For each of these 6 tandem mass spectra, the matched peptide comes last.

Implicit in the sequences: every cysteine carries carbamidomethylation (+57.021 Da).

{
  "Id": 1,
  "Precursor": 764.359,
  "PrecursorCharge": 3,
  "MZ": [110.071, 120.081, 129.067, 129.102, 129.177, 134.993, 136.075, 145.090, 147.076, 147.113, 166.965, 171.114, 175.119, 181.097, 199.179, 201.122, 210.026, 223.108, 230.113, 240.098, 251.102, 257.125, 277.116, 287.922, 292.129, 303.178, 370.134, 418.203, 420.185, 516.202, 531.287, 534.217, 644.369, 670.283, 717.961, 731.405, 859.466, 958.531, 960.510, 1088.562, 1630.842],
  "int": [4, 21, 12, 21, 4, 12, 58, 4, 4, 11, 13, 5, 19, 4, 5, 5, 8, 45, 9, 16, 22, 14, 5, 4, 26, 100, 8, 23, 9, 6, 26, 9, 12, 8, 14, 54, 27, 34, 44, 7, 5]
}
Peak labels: immonium F 120.081 | immonium Y 136.075 | y1 175.119 | internal-SL 201.122 | a2 223.108 | internal-QT 230.113 | b2 251.102 | internal-QQ 257.125 | internal-FE 277.116 | internal-YQ 292.129 | y2 303.178 | y3 418.203 | internal-YQQ 420.185 | y4 531.287 | internal-QFEE 534.217 | y5 644.369 | b5 670.283 | y6 731.405 | y7 859.466 | y8 960.510 | y9 1088.562
Likeliest peptide: SYYQQFEEQQTQSLLDQR
Confidence in the match: 99%
Formula: C99H147N27O36; Intensity explained: 73%; Backbone bonds with an ion: 11 of 17; Neutral mass: 2290.055 Da; Stretches of unproven order: S1-Y2, Y3-Q5, F6-Q9

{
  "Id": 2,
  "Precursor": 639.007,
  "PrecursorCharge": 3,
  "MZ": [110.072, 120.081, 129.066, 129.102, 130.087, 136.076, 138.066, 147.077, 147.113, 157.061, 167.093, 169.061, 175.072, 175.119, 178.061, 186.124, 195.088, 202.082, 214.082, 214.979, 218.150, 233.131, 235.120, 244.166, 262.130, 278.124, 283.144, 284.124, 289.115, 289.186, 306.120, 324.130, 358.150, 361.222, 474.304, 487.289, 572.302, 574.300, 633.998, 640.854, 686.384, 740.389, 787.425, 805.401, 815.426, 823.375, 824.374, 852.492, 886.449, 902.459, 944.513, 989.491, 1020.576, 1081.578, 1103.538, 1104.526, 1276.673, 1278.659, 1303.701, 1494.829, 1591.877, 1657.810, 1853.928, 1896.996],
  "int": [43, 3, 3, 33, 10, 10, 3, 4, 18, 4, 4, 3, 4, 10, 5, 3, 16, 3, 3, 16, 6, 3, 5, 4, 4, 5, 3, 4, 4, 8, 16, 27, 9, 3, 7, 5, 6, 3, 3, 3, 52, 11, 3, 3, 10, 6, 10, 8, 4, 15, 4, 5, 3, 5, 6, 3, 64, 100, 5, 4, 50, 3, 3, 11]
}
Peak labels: immonium H 110.072 | y1-H2O 129.102 | y1-NH3 130.087 | y1 147.113 | b2-H2O 169.061 | y2 218.150 | internal-DPA 284.124 | y3 289.186 | b3-H2O 306.120 | b3 324.130 | y6 572.302 | y8 740.389 | b16-NH3^2+ 805.401 | y15 1494.829 | y16 1591.877
Likeliest peptide: EGHPTAVLVRDPAPADAAK
Confidence in the match: 90%
Formula: C83H135N25O27; Intensity explained: 34%; Backbone bonds with an ion: 7 of 18; Neutral mass: 1913.999 Da; Stretches of unproven order: E1-H3, T5-D11, P12-A13, P14-D16

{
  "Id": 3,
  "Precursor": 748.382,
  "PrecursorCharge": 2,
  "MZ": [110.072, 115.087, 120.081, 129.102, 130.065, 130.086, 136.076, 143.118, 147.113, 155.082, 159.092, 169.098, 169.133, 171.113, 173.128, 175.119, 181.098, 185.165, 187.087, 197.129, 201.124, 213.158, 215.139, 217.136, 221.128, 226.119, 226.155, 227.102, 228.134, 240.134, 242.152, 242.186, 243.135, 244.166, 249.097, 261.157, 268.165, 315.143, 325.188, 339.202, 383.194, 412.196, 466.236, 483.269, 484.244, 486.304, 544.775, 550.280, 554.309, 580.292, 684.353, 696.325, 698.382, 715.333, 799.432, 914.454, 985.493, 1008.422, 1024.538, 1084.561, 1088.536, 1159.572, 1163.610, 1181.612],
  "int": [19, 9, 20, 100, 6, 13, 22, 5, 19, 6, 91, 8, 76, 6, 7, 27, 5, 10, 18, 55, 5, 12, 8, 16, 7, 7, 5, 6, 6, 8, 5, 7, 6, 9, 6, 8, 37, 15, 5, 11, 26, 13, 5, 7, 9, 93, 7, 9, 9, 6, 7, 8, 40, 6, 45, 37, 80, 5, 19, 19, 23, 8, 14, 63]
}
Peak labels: internal-VA-CO 143.118 | immonium W 159.092 | internal-PV-CO 169.133 | internal-VA 171.113 | y1 175.119 | internal-PV 197.129 | internal-TL 215.139 | internal-PVA 268.165 | b3 315.143 | internal-PVAD 383.194 | b4 412.196 | y9-H2O^2+ 484.244 | y4 486.304 | y12^2+ 684.353 | y6 698.382 | y7 799.432 | y8 914.454 | y9 985.493 | y10 1084.561 | y11-H2O 1163.610 | y11 1181.612
Likeliest peptide: AGWPVADTPDPTLR
Confidence in the match: 99%
Formula: C67H102N18O21; Intensity explained: 60%; Backbone bonds with an ion: 9 of 13; Neutral mass: 1494.749 Da; Stretches of unproven order: A1-G2, P9-D10, P11-L13

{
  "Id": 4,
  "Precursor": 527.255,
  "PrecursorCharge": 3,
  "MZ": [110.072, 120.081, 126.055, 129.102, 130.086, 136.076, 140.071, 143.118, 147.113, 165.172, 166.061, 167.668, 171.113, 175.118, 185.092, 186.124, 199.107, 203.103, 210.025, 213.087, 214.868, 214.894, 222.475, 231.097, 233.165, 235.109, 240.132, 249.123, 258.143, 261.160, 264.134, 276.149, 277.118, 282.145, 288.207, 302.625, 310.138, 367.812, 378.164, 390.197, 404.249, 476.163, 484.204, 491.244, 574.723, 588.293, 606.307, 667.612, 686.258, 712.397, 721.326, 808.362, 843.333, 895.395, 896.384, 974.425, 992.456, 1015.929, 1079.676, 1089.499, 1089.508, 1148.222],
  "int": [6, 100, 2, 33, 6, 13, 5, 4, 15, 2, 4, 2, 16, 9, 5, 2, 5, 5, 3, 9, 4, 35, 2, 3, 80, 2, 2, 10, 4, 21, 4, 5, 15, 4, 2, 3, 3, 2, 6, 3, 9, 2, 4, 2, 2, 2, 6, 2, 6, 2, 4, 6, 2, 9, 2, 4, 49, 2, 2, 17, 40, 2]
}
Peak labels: immonium F 120.081 | y1-H2O 129.102 | y1-NH3 130.086 | y1 147.113 | internal-TP-CO 171.113 | internal-PS 185.092 | internal-TP 199.107 | internal-ET-CO 203.103 | internal-ET-H2O 213.087 | internal-ET 231.097 | a2 233.165 | internal-FE-CO 249.123 | y2-H2O 258.143 | b2 261.160 | internal-PPS-H2O 264.134 | y2 276.149 | internal-FE 277.118 | internal-PPS 282.145 | internal-FET 378.164 | b3 390.197 | y3 404.249 | internal-PPSSD 484.204 | b4 491.244 | b5 588.293 | y5 606.307 | y6 721.326 | y7 808.362 | y8 895.395 | y9-H2O 974.425 | y9 992.456 | y10 1089.508
Likeliest peptide: LFETPPSSDSDKEK
Confidence in the match: 99%
Formula: C68H106N16O27; Intensity explained: 76%; Backbone bonds with an ion: 11 of 13; Neutral mass: 1578.743 Da; Stretches of unproven order: L1-F2, S10-D11

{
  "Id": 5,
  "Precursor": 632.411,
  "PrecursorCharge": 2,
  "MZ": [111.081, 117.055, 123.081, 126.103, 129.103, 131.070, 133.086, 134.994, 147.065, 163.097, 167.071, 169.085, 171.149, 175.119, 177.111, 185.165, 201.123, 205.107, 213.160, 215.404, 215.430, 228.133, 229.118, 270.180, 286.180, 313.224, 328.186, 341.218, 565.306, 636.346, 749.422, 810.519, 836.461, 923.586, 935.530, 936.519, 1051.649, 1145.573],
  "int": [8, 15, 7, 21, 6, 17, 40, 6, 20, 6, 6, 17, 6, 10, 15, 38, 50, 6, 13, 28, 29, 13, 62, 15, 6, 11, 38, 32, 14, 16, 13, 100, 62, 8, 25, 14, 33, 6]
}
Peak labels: y1 175.119 | a2 185.165 | b2 213.160 | internal-VGA 228.133 | b3 270.180 | a4 313.224 | b4 341.218 | y8 810.519 | y11 1051.649
Likeliest peptide: IVGALPVVGLVAR
Confidence in the match: 90%
Formula: C59H106N16O14; Intensity explained: 32%; Backbone bonds with an ion: 5 of 12; Neutral mass: 1262.807 Da; Stretches of unproven order: I1-V2, P6-A12

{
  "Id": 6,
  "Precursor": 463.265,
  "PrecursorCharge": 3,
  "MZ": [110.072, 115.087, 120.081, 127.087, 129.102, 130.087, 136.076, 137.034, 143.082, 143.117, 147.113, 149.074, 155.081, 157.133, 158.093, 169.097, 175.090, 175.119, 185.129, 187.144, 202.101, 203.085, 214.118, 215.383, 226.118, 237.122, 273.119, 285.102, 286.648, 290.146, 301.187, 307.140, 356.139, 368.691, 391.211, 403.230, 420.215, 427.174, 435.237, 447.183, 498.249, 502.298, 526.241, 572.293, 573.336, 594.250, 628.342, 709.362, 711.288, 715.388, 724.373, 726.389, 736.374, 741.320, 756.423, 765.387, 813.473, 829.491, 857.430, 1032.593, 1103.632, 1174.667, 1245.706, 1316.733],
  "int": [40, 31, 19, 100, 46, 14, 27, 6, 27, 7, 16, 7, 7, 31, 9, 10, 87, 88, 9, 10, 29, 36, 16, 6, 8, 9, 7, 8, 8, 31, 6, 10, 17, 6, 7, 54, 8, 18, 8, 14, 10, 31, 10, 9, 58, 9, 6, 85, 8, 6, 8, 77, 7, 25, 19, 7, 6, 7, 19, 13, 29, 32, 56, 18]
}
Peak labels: a2 115.087 | immonium Y 136.076 | b2 143.082 | y1-NH3 158.093 | y1 175.119 | b3 214.118 | y9 1032.593 | y10 1103.632 | y11 1174.667 | y12 1245.706 | y13 1316.733
Likeliest peptide: AAAAAAVVRPYTAR
Confidence in the match: 90%
Formula: C61H102N20O17; Intensity explained: 24%; Backbone bonds with an ion: 6 of 13; Neutral mass: 1386.773 Da; Stretches of unproven order: A6-A13

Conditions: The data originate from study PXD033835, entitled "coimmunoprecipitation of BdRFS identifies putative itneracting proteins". The sample was taken from Brachypodium distachyon. Protease for the digest: trypsin. Source instrument: Q Exactive HF. The software merged each recognised isotope cluster into one peak at charge 1.